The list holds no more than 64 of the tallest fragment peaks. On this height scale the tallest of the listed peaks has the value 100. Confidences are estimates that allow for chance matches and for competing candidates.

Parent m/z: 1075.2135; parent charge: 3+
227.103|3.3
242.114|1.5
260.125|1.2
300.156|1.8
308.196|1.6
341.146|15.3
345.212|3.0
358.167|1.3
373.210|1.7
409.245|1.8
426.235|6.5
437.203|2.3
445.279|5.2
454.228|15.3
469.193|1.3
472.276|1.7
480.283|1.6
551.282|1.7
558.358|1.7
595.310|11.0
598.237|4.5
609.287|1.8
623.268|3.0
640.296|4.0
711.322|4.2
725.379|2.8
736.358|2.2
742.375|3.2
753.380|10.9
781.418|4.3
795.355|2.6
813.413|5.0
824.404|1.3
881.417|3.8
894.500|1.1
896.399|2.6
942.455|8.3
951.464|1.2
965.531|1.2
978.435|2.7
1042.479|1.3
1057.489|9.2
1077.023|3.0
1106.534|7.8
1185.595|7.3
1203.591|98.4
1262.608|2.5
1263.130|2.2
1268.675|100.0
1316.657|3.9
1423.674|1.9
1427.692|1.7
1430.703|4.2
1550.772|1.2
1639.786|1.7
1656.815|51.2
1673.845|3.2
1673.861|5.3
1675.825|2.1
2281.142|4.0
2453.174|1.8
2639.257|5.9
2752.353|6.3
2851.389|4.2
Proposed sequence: TTGIVLDAGDGVTHNVPVYEGYALPH[Carbamidomethyl]AIMR (0.30) or TTGIVLDAGDGVTHNVPVYEGYALPHAIM[Carbamidomethyl]R (0.05)
The site of the modification is ambiguous.
Measured neutral mass: 3222.619 Da
Assignments (first sequence): 1656.82 is y14-NH3, 2752.35 is y25, 2639.26 is y24, 781.42 is y6, 2851.39 is y26, 2281.14 is y20, 1673.85 is y14, 345.21 is a4, 1262.61 is y23^2, 2453.17 is y22, 373.21 is b4, 472.28 is b5, 242.11 is b3-H2O, 260.13 is b3, 965.53 is y8, 1550.77 is b16, 894.50 is y7

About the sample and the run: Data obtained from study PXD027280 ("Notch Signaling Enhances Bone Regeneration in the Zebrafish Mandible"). The sample was sourced from Danio rerio. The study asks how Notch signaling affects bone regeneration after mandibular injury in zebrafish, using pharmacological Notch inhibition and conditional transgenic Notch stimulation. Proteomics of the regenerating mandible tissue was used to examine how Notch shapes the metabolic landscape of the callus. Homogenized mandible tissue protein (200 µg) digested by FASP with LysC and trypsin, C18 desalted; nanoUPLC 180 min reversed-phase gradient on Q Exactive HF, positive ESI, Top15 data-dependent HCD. Sample conditions: material: regenerating mandible tissue. For digestion, trypsin was used. Recorded on Q Exactive HF. Processing: isotope clusters collapsed and converted to charge 1; other peaks left as measured.